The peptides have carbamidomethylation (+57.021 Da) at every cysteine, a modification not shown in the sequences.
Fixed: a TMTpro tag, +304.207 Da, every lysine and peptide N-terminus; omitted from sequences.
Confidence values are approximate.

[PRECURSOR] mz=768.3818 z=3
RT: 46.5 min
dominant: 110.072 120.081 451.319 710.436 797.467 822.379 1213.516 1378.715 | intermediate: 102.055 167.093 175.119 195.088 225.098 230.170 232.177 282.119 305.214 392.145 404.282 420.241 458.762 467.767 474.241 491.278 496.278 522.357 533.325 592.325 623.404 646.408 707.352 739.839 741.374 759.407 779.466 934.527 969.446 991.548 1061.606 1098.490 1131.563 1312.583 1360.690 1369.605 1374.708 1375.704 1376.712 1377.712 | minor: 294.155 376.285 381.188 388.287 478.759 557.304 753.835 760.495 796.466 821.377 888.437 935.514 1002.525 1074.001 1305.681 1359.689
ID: DATDDFEDVGHSSTAK, probability 99%
Modified residues: only the fixed ones; Formula: C85[13C]14H153N21[15N]4O37; Precursor mass error: +1.1 ppm; Share of listed intensity explained: 72%; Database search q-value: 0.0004; Protein's organism: Arabidopsis thaliana; Observed mass: 2302.124 Da; Order not fixed by the main ion series: none
Marked peaks: Imm-E at 102.055; Imm-H at 110.072; Imm-F at 120.081; int(GH-CO) at 167.093; int(GH) at 195.088; int(HS) at 225.098; int(GHS) at 282.119; int(VGH) at 294.155; tag ion at 305.214; int(VGHS) at 381.188; int(DFE) at 392.145; b1 at 420.241; y1 at 451.319; y6-H2O(2+) at 458.762; y6(2+) at 467.767; b2 at 491.278; y7(2+) at 496.278; y2 at 522.357; b3 at 592.325; y3 at 623.404; b4 at 707.352; y4 at 710.436; y11(2+) at 741.374; b11(2+) at 753.835; y5 at 797.467; b5 at 822.379; y6 at 934.527; b6 at 969.446; y7 at 991.548; b7 at 1098.490; b8 at 1213.516; b9 at 1312.583; b10 at 1369.605

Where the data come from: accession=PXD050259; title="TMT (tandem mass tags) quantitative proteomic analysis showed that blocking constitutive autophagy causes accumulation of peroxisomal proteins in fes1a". Sample from Arabidopsis thaliana. Conditions of this sample: material: seedlings; medium: MS solid medium. The digestion used trypsin. Run on Q Exactive HF, fragmented with HCD.